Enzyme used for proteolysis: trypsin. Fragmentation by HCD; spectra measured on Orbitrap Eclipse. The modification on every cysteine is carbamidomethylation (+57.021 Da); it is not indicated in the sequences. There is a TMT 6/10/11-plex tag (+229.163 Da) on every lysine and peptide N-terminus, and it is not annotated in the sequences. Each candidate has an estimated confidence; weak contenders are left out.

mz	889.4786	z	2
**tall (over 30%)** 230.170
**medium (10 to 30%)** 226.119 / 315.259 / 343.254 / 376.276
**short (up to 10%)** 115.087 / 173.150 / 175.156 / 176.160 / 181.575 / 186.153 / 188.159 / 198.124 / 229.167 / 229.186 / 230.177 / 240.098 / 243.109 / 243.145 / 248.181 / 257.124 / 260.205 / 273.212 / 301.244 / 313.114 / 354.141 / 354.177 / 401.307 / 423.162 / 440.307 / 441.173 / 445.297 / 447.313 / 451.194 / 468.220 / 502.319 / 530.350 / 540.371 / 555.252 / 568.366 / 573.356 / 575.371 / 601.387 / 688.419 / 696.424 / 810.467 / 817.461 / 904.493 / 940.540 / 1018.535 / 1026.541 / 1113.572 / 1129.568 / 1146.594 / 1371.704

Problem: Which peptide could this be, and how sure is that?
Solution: IPQQNSESAM(+15.99)AK
Reliability: firm, 99%

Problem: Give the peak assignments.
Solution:
376.276 → y1
447.313 → y2
343.254 → b1
440.307 → b2
568.366 → b3
696.424 → b4
810.467 → b5
1026.541 → b7
1113.572 → b8
530.350 → y3-CH4SO
601.387 → y4-CH4SO
688.419 → y5-CH4SO
817.461 → y6-CH4SO
904.493 → y7-CH4SO
1018.535 → y8-CH4SO
1146.594 → y9-CH4SO
1371.704 → y11-CH4SO
315.259 → a1
540.371 → a3
354.177 → internal PQQ
468.220 → internal PQQN
555.252 → internal PQQNS
230.170 → cleaved tag

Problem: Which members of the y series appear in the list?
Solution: y1 and y2.

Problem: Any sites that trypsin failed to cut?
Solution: No missed sites.

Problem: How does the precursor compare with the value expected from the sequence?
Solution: The computed m/z is 889.4796; the error is therefore -1.1 ppm.

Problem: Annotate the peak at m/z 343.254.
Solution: That peak, m/z 343.254, is b1: the first residue (I), charge 1+.